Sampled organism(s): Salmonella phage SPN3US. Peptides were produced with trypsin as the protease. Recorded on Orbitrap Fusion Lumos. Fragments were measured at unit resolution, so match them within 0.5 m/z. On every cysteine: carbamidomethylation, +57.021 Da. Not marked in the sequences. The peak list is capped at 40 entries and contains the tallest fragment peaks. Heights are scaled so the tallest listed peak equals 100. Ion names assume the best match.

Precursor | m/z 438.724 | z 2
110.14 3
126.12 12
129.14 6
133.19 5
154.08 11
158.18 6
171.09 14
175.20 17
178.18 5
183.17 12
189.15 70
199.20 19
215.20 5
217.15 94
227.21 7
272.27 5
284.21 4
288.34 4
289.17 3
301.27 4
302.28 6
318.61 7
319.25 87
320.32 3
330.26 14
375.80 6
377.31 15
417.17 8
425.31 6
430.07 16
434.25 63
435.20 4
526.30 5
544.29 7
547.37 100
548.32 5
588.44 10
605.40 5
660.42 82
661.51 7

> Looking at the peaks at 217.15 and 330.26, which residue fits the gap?
The gap amounts to 113.11; the matching residue is leucine or isoleucine (L/I) at residue mass 113.08.

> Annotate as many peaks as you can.
- 175.20: y1
- 319.25: y3
- 434.25: y4
- 547.37: y5
- 660.42: y6
- 217.15: b2
- 330.26: b3
- 158.18: y1-NH3
- 301.27: y3-H2O
- 417.17: y4-NH3
- 199.20: b2-H2O
- 425.31: b4-H2O
- 189.15: a2
- 430.07: parent-H2O(2+)
- 435.20: y4+i
- 548.32: y5+i
- 661.51: y6+i

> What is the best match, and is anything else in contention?
SEIIDGSR (near certain, 99%)

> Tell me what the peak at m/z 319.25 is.
The peak at m/z 319.25 comes from y3, that is, the last 3 residues (GSR), charge 1+.

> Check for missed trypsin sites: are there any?
None.

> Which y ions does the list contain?
y1, y3, y4, y5 and y6.

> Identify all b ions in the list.
b2 and b3.